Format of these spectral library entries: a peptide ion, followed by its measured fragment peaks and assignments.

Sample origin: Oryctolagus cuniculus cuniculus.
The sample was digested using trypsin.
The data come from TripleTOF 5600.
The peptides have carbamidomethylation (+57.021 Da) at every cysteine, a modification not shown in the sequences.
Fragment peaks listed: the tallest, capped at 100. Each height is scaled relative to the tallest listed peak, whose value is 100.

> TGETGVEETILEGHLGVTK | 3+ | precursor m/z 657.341
102.055=27.7 E immonium
110.072=39.7 H immonium
120.079=28.1
129.101=42.7 y1-H2O
131.081=20.4 a2
136.075=20.4
157.095=17.5
159.077=54.5 b2
175.122=22.8
187.074=26.3
187.143=17.9
195.082=75.9
201.122=15.3
213.086=22.6
215.136=17.5
223.072=13.5
229.115=12.8
231.092=17.9
241.088=17.7
242.106=15.3
243.130=12.9
248.158=32.5 y2
252.099=15.3
258.143=28.6 int. TGV
259.093=17.9
270.108=27.9 b3-H2O
288.118=34.8 b3
301.122=12.8
306.119=15.5 int. EGH-H2O
308.169=15.3 int. GHL
314.158=18.0
323.176=12.8
324.128=54.7 int. EGH
327.130=12.8
336.165=17.9
342.128=31.2 int. EET-H2O
342.173=12.9
359.203=20.4
360.142=18.0 int. EET
371.162=12.8 b4-H2O
387.182=21.5
404.256=17.9 y4
407.237=17.9 int. HLGV
409.214=57.0
410.167=15.3
427.212=25.5
437.216=35.9 int. LEGH
441.230=12.8
456.222=12.8
458.207=14.3
466.257=12.8
494.234=31.9
517.331=30.3 y5
522.295=32.5
527.254=16.1 b6-H2O
547.298=12.8
550.307=22.4
556.241=12.8
565.296=25.5
593.298=22.6
599.251=10.4
607.309=18.3
654.390=25.7 y6
706.391=28.2
711.410=67.9 y7
746.399=12.8
814.343=12.8
819.479=10.2
821.438=26.1
840.459=83.8 y8
848.477=12.8
891.456=17.9
913.427=10.4
935.533=12.8 y9-H2O
953.541=100.0 y9
954.501=10.4
954.569=17.9
1015.561=7.7
1026.499=10.2
1037.510=7.7
1048.645=10.2
1065.510=7.7
1066.587=21.2
1066.640=27.9 y10
1133.617=7.7
1167.645=20.6
1167.714=11.1
1184.613=2.6
1187.616=2.6
1212.515=5.1
1214.604=5.5
1242.686=5.1
1258.634=7.7
1260.652=11.3
1278.716=10.2 y12-H2O
1296.712=5.1 y12
1407.729=6.4 y13-H2O
1425.699=10.2
1426.788=5.1
1491.015=2.7
Assignment confidence: 99%

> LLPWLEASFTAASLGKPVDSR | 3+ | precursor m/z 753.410
110.071=6.5
120.082=27.4 F immonium
125.071=15.1
129.102=16.1
136.075=5.1
155.080=4.3
158.094=4.8 y1-NH3
159.091=16.0 W immonium
169.134=4.7 int. PV-CO
173.095=4.8
175.120=9.8 y1
186.127=11.1
187.093=3.9
197.128=6.0 int. PV
199.182=11.9 a2
200.142=6.9
201.126=5.6
207.113=9.9 int. SF-CO
211.122=4.8
212.104=5.2
215.137=10.5
221.126=3.9
226.117=5.2
227.104=4.8
227.167=6.5
229.117=6.0
230.114=4.8 y4-NH3++
231.116=8.7
233.165=8.2
235.107=11.4 int. SF
243.139=9.5
244.137=6.0 y2-H2O
245.124=9.6 y2-NH3
255.151=8.6
256.145=53.7 int. PW-CO
262.151=100.0 y2
270.106=7.4
272.173=14.4
284.139=51.5 int. PW
288.134=6.5
300.170=8.4 int. WL
301.170=5.2
302.140=7.2
312.157=13.4 int. PVD
313.154=6.9
314.162=8.6
318.147=13.7
330.176=4.3
336.146=8.6
342.152=5.3
355.171=5.7
371.173=7.7
377.173=5.3 y3
389.184=10.6
397.221=20.4
399.185=6.5 int. PVDS
407.188=5.7
416.216=5.7
460.224=6.5
468.257=5.6
484.236=7.4
498.272=5.5
500.223=7.7
502.258=6.2
510.302=4.4 b4
513.260=7.8
515.274=5.8
526.271=8.6 int. PWLE
528.296=3.9
531.265=4.8
540.264=8.4
551.308=4.9
556.272=13.9 y5-NH3
569.308=4.0
571.272=4.8
573.302=72.3 y5
597.302=9.7 int. PWLEA
655.289=4.4
666.338=5.7
684.339=10.3 int. PWLEAS
697.392=4.8
698.381=4.3
701.398=12.6 y6
718.352=4.3
741.384=3.9 y7-NH3
758.415=60.5 y7
811.452=4.6
860.430=4.4
869.508=4.8
871.509=21.7 y8
874.953=6.0 y17++
914.447=8.5
940.501=9.5
958.530=37.7 y9
1029.572=38.2 y10
1100.613=28.6 y11
1107.561=11.5
1201.651=28.8 y12
1348.731=11.3 y13
1435.763=11.4 y14
Assignment confidence: 99%

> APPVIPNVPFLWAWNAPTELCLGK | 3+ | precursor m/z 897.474
110.071=15.6
120.082=10.1 F immonium
129.101=10.1 y1-H2O
130.064=24.2
132.080=10.1
136.079=9.9
141.104=15.6 a2
159.092=100.0 W immonium
169.096=16.5 b2
170.055=7.9
173.129=8.0
181.098=9.3
187.088=16.6
195.114=13.6
197.131=16.7
199.104=11.3
204.132=14.6 y2
212.104=38.6
214.101=11.3
215.140=14.2
217.131=19.8
230.124=9.1
245.128=45.1
246.128=25.6
258.116=13.8
266.148=39.8 b3
274.124=13.9
282.157=10.2
283.132=11.2
284.110=17.4
294.182=52.1 int. PPV
298.170=10.9
310.138=24.8 int. PTE-H2O
311.170=47.3 int. PNV
326.172=11.4 int. TEL-H2O
328.148=51.3 int. PTE
337.222=16.7 a4
344.182=15.6 int. TEL
358.210=36.9 int. PFL
365.215=38.5 b4
371.187=12.5
372.171=11.2
379.275=23.2
382.201=7.9
396.218=10.2
397.203=12.0
403.164=12.5 int. ELC
407.265=69.8 int. PPVI
412.192=7.9
413.251=7.9
424.249=10.6
441.237=29.2 int. PTEL
450.310=13.5 a5
470.178=8.4
477.249=41.0 y4
478.304=57.2 b5
486.263=8.1
492.253=10.1
496.203=7.9
498.283=8.3
510.261=14.5
527.310=8.9
538.255=11.2
544.294=9.1 int. PFLW
555.305=14.7
571.339=7.9
583.261=9.7
587.323=8.8
590.340=25.4 y5
601.255=17.7
615.317=23.7
618.345=8.9
620.373=10.2 int. PVIPNV
640.381=10.2
664.267=7.9
668.369=12.1
686.353=17.2
689.385=15.6 b7
689.438=23.1
690.404=7.9
700.397=7.9
717.417=15.1
717.464=8.0
719.384=15.9 y6
739.415=10.2
760.459=7.9
771.406=10.2
788.467=40.4 b8
820.420=18.1 y7
854.467=9.1
917.480=74.8 y8
925.489=11.4
988.505=32.0 y9
1032.583=24.8 b10
1102.558=23.2 y10
1145.674=28.2 b11
1288.602=10.3
1296.653=9.1
1359.695=10.1 y12
1402.777=11.5 b13
Assignment confidence: 99%